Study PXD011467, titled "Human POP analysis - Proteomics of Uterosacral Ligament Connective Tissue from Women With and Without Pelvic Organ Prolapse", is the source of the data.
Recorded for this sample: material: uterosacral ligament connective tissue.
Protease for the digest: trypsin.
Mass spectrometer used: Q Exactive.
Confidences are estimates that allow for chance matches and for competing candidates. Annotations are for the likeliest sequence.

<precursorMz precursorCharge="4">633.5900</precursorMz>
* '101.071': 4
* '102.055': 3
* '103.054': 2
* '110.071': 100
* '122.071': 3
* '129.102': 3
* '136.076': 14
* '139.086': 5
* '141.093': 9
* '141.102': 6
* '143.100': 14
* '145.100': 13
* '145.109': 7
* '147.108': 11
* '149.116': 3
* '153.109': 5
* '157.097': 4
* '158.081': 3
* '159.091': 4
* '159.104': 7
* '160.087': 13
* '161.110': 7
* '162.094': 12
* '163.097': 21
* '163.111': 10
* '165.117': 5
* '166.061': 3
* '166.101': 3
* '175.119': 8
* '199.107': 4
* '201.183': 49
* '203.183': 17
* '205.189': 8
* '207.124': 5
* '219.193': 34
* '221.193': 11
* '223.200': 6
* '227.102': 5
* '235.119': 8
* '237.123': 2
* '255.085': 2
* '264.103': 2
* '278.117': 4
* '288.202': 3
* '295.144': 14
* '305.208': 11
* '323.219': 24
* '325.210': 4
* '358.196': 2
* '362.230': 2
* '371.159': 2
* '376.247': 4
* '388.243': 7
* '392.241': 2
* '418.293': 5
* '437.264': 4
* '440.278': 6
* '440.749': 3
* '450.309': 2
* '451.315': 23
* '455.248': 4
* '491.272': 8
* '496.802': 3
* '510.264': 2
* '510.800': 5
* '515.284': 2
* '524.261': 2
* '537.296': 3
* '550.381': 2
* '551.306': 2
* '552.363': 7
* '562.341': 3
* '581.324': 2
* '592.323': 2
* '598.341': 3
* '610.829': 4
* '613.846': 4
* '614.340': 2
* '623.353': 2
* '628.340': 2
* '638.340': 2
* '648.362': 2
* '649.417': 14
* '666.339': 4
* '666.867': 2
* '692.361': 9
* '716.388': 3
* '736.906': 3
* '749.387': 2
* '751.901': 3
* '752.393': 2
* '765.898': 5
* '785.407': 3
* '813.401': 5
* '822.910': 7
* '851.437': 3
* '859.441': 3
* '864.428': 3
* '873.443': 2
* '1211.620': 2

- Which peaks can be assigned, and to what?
  451.315 = y1, 552.363 = y2, 649.417 = y3, 325.210 = y3++, 376.247 = b1, 491.272 = b2, 592.323 = b3, 537.296 = b7++, 610.829 = b8++, 692.361 = b9++, 765.898 = b10++, 822.910 = b11++, 873.443 = b12++, 785.407 = y10-H2O++, 864.428 = b12-H2O++, 102.055 = imm. E, 110.071 = imm. H, 136.076 = imm. Y

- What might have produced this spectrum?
  [+304.2054]-ADTVRPEFYFNTHPTK[+304.2054] [99%]

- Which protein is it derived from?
  Collagen alpha-3(VI) chain (COL6A3, P12111), residues 490 to 505.